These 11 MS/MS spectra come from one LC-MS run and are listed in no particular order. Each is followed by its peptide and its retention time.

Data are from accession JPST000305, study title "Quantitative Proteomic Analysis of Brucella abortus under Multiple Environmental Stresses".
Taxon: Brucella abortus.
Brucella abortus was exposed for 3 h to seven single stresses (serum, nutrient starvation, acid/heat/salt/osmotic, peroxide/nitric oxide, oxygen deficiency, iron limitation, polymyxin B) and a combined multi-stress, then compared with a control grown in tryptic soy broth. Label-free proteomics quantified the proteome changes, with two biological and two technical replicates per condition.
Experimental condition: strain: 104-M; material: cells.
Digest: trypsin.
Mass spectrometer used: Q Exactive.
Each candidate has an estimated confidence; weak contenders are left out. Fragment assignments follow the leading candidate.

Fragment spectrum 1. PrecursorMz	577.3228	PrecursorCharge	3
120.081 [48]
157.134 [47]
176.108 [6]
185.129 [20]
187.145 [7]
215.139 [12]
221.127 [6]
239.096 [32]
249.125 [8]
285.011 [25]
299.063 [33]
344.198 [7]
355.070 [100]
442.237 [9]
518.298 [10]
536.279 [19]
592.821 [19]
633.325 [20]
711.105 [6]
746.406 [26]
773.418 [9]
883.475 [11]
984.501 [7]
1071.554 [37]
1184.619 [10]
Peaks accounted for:
- y4, 518.298
- y5 +D, 633.325
- y6 +L, 746.406
- y7 +H, 883.475
- y7²⁺, 442.237
- y8 +T, 984.501
- y9 +S, 1071.554
- y9²⁺, 536.279
- y10 +L, 1184.619
- y10²⁺, 592.821
- y13²⁺ +FTI, 773.418
- b2 +AL, 185.129
- a2, 157.134
- internal TI-CO, 187.145
- internal TI, 215.139
- internal FT, 249.125
- immonium F, 120.081
Proposed sequence: ALFTILSTHLDTIER (confident)
Eluted at 67.1 min

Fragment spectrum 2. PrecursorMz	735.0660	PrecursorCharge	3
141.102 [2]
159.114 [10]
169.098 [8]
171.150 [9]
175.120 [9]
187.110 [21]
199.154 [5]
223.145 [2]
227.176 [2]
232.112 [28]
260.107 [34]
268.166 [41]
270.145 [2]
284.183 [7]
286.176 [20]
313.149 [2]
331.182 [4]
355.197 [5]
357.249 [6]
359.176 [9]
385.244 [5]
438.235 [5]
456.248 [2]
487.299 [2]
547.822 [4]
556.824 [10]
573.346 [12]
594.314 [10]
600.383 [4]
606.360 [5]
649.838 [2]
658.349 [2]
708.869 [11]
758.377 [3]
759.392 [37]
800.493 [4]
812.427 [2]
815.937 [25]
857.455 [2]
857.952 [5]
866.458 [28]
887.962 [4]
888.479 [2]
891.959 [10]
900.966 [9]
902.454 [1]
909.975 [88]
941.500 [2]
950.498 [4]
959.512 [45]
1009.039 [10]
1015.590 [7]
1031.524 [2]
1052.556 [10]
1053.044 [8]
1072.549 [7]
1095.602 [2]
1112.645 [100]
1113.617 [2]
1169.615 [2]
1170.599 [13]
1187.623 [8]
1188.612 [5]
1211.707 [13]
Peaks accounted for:
- y1 +R, 175.120
- y4 +ELR, 573.346
- y10, 1187.623
- y10²⁺, 594.314
- y11²⁺ +Q, 658.349
- y12²⁺ +T, 708.869
- y13²⁺ +T, 759.392
- y14²⁺ +L, 815.937
- y15²⁺ +T, 866.458
- y16²⁺ +S, 909.975
- y17²⁺ +V, 959.512
- y18²⁺ +V, 1009.039
- y19²⁺ +S, 1052.556
- b2 +VS, 187.110
- b3 +V, 286.176
- b4 +V, 385.244
- b11, 1113.617
- y6-NH3, 758.377
- y9-H2O, 1072.549
- y10-H2O, 1169.615
- y10-NH3, 1170.599
- y11-NH3²⁺, 649.838
- y15-H2O²⁺, 857.455
- y15-NH3²⁺, 857.952
- y16-H2O²⁺, 900.966
- y17-H2O²⁺, 950.498
- b2-H2O, 169.098
- b3-H2O, 268.166
- b11-H2O, 1095.602
- a2, 159.114
- a4, 357.249
Proposed sequence: VSVVSTLTTQPAMISDELRR (confident)
Likely interfering peptide: C[Carbamidomethyl]VVPNTSLIQALR/2 at m/z 735.91, with b2 260.107, b3 359.176, y4 487.299, y5 600.383, y9 1015.590, y10 1112.645, y11 1211.707
Eluted at 60.2 min

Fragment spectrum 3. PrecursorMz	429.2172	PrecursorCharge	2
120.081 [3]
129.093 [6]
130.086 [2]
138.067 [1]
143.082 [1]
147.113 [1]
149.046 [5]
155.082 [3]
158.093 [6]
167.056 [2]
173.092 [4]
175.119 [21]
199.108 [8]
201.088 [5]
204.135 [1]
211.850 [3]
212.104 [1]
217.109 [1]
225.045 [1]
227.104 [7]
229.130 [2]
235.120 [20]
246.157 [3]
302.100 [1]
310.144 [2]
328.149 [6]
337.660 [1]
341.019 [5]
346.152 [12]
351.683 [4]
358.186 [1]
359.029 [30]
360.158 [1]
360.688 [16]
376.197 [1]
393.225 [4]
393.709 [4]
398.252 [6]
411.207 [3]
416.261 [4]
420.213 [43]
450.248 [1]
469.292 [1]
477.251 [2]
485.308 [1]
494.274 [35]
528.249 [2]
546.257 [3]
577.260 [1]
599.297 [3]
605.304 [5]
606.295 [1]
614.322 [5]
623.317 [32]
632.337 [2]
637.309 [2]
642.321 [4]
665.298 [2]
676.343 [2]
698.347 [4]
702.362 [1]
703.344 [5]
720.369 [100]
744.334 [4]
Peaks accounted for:
- y1 +R, 175.119
- y2 +A, 246.157
- y3 +F, 393.225
- y4 +T, 494.274
- y5 +E, 623.317
- y6 +P, 720.369
- y6²⁺, 360.688
- b2 +HP, 235.120
- y1-NH3, 158.093
- y2-NH3, 229.130
- y3-NH3, 376.197
- y4-NH3, 477.251
- y5-H2O, 605.304
- y5-NH3, 606.295
- y6-H2O, 702.362
- y6-NH3, 703.344
- y6-H2O²⁺, 351.683
- b2-H2O, 217.109
- b3-H2O, 346.152
- precursor-H2O²⁺, 420.213
- internal PE-CO, 199.108
- internal PE, 227.104
- internal PET, 328.149
- internal PETFA, 546.257
- immonium F, 120.081
Proposed sequence: HPETFAR (confident)
Eluted at 15.0 min

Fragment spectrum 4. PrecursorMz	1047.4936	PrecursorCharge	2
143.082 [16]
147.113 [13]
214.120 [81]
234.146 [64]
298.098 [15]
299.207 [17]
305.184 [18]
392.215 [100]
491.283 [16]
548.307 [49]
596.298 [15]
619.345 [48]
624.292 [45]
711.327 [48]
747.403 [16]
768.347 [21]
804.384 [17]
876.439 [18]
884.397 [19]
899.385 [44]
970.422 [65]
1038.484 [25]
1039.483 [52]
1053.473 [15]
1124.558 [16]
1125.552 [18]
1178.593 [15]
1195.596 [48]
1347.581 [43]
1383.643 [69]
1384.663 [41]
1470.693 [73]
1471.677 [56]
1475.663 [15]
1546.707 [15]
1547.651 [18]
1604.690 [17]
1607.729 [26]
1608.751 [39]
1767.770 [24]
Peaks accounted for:
- y1 +K, 147.113
- y2 +S, 234.146
- y3 +A, 305.184
- y4 +S, 392.215
- y5 +V, 491.283
- y6 +G, 548.307
- y7 +A, 619.345
- y8 +Q, 747.403
- y9 +E, 876.439
- y11 +TF, 1124.558
- y12 +A, 1195.596
- y14 +GM, 1383.643
- y15 +S, 1470.693
- y16 +H, 1607.729
- y16²⁺, 804.384
- y17 +C[Carbamidomethyl], 1767.770
- y17²⁺, 884.397
- b2 +AA, 143.082
- b3 +A, 214.120
- b6 +LC[Carbamidomethyl]H, 624.292
- b7 +S, 711.327
- b8 +G, 768.347
- b9 +M, 899.385
- b10 +A, 970.422
- b13 +TFE, 1347.581
- b14 +Q, 1475.663
- b15 +A, 1546.707
- b11-H2O, 1053.473
- a6, 596.298
- precursor-H2O²⁺, 1038.484
- internal C[Carbamidomethyl]H, 298.098
- y11 iso1, 1125.552
Proposed sequence: AAALC[Carbamidomethyl]HSGMATFEQAGVSASK (confident)
Eluted at 41.7 min

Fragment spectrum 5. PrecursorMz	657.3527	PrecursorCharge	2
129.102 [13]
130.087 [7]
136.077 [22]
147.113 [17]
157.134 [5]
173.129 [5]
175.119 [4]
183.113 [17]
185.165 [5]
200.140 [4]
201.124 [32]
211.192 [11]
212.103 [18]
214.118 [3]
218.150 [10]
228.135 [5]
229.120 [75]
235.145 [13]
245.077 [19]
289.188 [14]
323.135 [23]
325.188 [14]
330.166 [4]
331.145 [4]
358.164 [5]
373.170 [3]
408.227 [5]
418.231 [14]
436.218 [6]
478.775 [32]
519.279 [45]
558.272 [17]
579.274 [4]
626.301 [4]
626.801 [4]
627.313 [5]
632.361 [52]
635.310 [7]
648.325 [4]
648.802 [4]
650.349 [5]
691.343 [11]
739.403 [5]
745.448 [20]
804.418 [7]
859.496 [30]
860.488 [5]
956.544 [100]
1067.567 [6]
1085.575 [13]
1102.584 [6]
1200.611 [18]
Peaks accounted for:
- y1 +K, 147.113
- y2 +A, 218.150
- y3 +A, 289.188
- y4 +E, 418.231
- y5 +T, 519.279
- y6 +L, 632.361
- y7 +L, 745.448
- y8 +N, 859.496
- y9 +P, 956.544
- y9²⁺, 478.775
- y10 +E, 1085.575
- y11 +D, 1200.611
- b2 +LD, 229.120
- b3 +E, 358.164
- y1-H2O, 129.102
- y1-NH3, 130.087
- y2-H2O, 200.140
- y10-H2O, 1067.567
- a2, 201.124
- a3, 330.166
- internal PN, 212.103
- internal NL, 228.135
- internal DE, 245.077
- internal PNL, 325.188
- internal TEAA, 373.170
Proposed sequence: LDEPNLLTEAAK (confident)
Eluted at 49.2 min

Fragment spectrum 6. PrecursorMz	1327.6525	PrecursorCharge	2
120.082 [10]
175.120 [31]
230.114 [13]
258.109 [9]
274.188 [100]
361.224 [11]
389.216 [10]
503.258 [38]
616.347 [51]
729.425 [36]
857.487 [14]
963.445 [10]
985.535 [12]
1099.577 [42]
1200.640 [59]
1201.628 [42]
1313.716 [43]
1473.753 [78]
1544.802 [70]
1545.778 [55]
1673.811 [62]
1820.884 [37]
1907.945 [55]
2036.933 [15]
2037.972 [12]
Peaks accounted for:
- y1 +R, 175.120
- y2 +V, 274.188
- y4 +ND, 503.258
- y5 +L, 616.347
- y6 +L, 729.425
- y7 +Q, 857.487
- y8 +Q, 985.535
- y9 +N, 1099.577
- y10 +T, 1200.640
- y11 +L, 1313.716
- y12 +C[Carbamidomethyl], 1473.753
- y13 +A, 1544.802
- y14 +E, 1673.811
- y15 +F, 1820.884
- y16 +S, 1907.945
- y17 +E, 2036.933
- b4, 389.216
- b9-H2O, 963.445
- a4, 361.224
- internal TQ, 230.114
- internal QE, 258.109
- immonium F, 120.082
Proposed sequence: LAGFTQESFEAC[Carbamidomethyl]LTNQQLLNDVR (confident)
Eluted at 69.8 min

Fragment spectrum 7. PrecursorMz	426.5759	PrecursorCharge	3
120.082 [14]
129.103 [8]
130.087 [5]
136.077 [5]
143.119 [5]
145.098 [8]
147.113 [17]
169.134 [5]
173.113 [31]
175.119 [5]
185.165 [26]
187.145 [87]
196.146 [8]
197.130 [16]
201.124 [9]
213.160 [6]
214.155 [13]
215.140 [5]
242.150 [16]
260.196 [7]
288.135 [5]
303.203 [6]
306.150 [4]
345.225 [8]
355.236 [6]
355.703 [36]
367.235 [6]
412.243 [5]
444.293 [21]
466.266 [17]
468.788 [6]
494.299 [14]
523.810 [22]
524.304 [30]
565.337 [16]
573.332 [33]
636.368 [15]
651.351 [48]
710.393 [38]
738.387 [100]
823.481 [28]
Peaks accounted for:
- y1 +K, 147.113
- y2 +I, 260.196
- y4 +SF, 494.299
- y5 +A, 565.337
- y6 +A, 636.368
- b2 +VI, 213.160
- y1-H2O, 129.103
- y1-NH3, 130.087
- b4-H2O, 367.235
- a2, 185.165
- immonium F, 120.082
Proposed sequence: VITAEQAASFIK (confident)
Likely interfering peptide: TLQLLHEVGIR/3 at m/z 426.92, with y1 175.119, b2 215.140, y3 345.225, y4 444.293, y5 573.332, y6 710.393, y7 823.481
Eluted at 53.7 min

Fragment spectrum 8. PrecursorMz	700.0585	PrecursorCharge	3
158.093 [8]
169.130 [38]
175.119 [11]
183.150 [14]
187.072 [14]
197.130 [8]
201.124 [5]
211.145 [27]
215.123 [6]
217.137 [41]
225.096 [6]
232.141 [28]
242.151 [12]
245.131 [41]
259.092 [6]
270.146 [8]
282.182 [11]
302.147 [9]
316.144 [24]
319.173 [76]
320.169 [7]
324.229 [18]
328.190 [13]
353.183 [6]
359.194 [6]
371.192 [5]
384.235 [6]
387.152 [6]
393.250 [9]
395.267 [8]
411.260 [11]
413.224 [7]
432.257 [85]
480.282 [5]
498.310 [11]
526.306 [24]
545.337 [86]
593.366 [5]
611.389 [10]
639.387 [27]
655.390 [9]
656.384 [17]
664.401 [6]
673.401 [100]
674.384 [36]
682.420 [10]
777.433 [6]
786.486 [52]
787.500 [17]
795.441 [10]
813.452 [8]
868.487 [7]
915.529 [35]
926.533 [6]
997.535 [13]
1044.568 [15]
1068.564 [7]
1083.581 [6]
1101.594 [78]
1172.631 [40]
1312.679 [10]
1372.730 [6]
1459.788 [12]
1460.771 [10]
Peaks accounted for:
- y1 +R, 175.119
- y2 +G, 232.141
- y3 +S, 319.173
- y4 +I, 432.257
- y5 +L, 545.337
- y6 +Q, 673.401
- y7 +I, 786.486
- y8 +E, 915.529
- y9 +E, 1044.568
- y10 +G, 1101.594
- y11 +A, 1172.631
- y13 +SL, 1372.730
- y14 +S, 1459.788
- b2 +LM, 245.131
- b4 +AP, 413.224
- b5 +L, 526.306
- b6 +I, 639.387
- b8 +SS, 813.452
- b9 +L, 926.533
- b13, 1312.679
- y1-NH3, 158.093
- y3-NH3, 302.147
- y6-H2O, 655.390
- y10-H2O, 1083.581
- b8-H2O, 795.441
- a2, 217.137
- a5, 498.310
- internal PL-CO, 183.150
- internal GE, 187.072
- internal IS, 201.124
- internal PL, 211.145
- internal IQ, 242.151
- internal EE, 259.092
- internal APL, 282.182
- internal PLI, 324.229
- internal EIQ-H2O, 353.183
- internal SSLA, 359.194
- internal EIQ, 371.192
- internal AGEE, 387.152
- internal APLI, 395.267
- internal PLIS, 411.260
Proposed sequence: LMAPLISSLAGEEIQLISGR (confident)
Eluted at 81.0 min

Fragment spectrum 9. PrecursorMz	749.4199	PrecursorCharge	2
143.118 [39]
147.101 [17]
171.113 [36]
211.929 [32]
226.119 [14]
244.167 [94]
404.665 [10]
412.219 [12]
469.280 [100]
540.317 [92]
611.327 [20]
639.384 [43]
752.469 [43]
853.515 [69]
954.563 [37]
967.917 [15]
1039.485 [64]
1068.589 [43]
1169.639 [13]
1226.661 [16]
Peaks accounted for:
- y2 +PK, 244.167
- y4 +PQ, 469.280
- y5 +A, 540.317
- y6 +V, 639.384
- y7 +L, 752.469
- y8 +T, 853.515
- y9 +T, 954.563
- y10 +N, 1068.589
- y11 +T, 1169.639
- y12 +G, 1226.661
- b2 +GL, 171.113
- b5-H2O, 412.219
- a2, 143.118
- internal PQ, 226.119
Proposed sequence: GLTGTNTTLVAPQPK (confident)
Eluted at 38.4 min

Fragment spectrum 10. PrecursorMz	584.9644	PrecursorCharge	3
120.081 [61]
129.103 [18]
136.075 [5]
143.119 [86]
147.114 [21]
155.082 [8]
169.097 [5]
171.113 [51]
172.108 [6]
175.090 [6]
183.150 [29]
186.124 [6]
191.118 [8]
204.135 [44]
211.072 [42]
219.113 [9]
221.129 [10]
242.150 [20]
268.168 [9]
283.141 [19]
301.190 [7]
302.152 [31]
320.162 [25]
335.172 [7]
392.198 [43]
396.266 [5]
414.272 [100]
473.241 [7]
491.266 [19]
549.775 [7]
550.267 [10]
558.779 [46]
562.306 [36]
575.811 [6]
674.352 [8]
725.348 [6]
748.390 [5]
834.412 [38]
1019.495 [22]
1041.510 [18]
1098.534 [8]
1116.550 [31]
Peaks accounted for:
- y1 +K, 147.114
- y2 +G, 204.135
- y3 +M, 335.172
- y4 +G, 392.198
- y5 +V, 491.266
- y6 +A, 562.306
- y9 +GSQ, 834.412
- y11 +GQ, 1019.495
- y12 +P, 1116.550
- y12²⁺, 558.779
- b2 +AV, 171.113
- b3 +A, 242.150
- y1-H2O, 129.103
- y2-H2O, 186.124
- y12-H2O, 1098.534
- y12-H2O²⁺, 549.775
- y12-NH3²⁺, 550.267
- a2, 143.119
- internal PG, 155.082
- internal AF-CO, 191.118
- internal AF, 219.113
- internal PGQ, 283.141
- internal FPG, 302.152
- internal AFT, 320.162
- immonium F, 120.081
Proposed sequence: AVAFTFPGQGSQAVGMGK (confident)
Eluted at 55.8 min

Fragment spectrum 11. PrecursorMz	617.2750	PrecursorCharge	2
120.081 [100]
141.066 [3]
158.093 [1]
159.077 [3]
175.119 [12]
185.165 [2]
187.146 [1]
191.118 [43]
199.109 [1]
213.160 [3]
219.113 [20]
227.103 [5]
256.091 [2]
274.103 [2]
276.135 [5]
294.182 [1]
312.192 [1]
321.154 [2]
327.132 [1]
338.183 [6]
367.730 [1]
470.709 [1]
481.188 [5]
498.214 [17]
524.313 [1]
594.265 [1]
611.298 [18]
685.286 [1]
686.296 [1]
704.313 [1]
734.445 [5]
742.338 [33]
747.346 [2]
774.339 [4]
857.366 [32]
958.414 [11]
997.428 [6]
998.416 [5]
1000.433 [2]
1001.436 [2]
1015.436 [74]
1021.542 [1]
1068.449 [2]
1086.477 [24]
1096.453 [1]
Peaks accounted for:
- y1 +R, 175.119
- y2 +Y, 338.183
- y3 +C[Carbamidomethyl], 498.214
- y4 +L, 611.298
- y5 +M, 742.338
- y6 +D, 857.366
- y7 +T, 958.414
- y8 +G, 1015.436
- y9 +A, 1086.477
- b2 +FA, 219.113
- b3 +G, 276.135
- y1-NH3, 158.093
- y2-NH3, 321.154
- y3-NH3, 481.188
- y7-H2O²⁺, 470.709
- y8-H2O, 997.428
- y8-NH3, 998.416
- a2, 191.118
- internal GT-H2O, 141.066
- internal GT, 159.077
- internal GTD-H2O, 256.091
- internal GTD, 274.103
- immonium F, 120.081
Proposed sequence: FAGTDMLC[Carbamidomethyl]YR (confident)
Eluted at 49.6 min